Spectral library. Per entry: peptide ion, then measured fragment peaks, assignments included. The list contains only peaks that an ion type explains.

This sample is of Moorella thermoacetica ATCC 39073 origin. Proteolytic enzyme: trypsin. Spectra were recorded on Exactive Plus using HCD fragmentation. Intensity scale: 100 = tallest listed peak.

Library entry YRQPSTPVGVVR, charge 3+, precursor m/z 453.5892
  (136.0757 36) "imm. Y"
  (158.0921 16) "y1-NH3"
  (175.1188 90) "y1"
  (257.1599 11) "y2-NH3"
  (303.1429 14) "b2-NH3"
  (307.6548 15) "b5-H2O^2+"
  (313.7025 39) "y6^2+"
  (320.1712 10) "b2"
  (353.2157 9) "int(PVGV)"
  (430.2767 100) "y4"
  (448.2301 41) "b3"
  (529.3465 48) "y5"
  (614.2986 16) "b5-H2O"
  (626.3998 77) "y6"
  (632.3135 9) "b5"
  (705.3657 23) "a6"
  (715.3462 14) "b6-H2O"
  (733.3612 24) "b6"
Conf.: 99%

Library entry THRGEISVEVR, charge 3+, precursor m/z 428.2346
  (102.0555 18) "imm. E"
  (110.0718 43) "imm. H"
  (112.0872 12) "imm. R-NH3"
  (158.0925 15) "y1-NH3"
  (159.1129 28) "int(SV-CO)"
  (175.1192 75) "y1"
  (183.1131 8) "int(IS-H2O)"
  (187.1083 9) "int(SV)"
  (201.1241 10) "int(IS)"
  (226.6218 8) "b4^2+"
  (239.1143 13) "b2"
  (257.1606 10) "y2-NH3"
  (274.1875 98) "y2"
  (282.1380 10) "b5-H2O^2+"
  (291.1434 51) "b5^2+"
  (347.6852 18) "b6^2+"
  (382.1956 18) "b7-H2O^2+"
  (385.2198 9) "y3-H2O"
  (391.2017 22) "b7^2+"
  (394.5509 22) "y10^3+"
  (403.2317 73) "y3"
  (422.2301 10) "precursor-H2O^3+"
  (480.2308 9) "int(HRGE)"
  (502.2991 45) "y4"
  (522.7955 25) "y9^2+"
  (553.2849 15) "a5"
  (581.2798 71) "b5"
  (589.3309 100) "y5"
  (591.3247 30) "y10^2+"
  (694.3646 12) "b6"
  (763.3837 21) "b7-H2O"
Conf.: 99%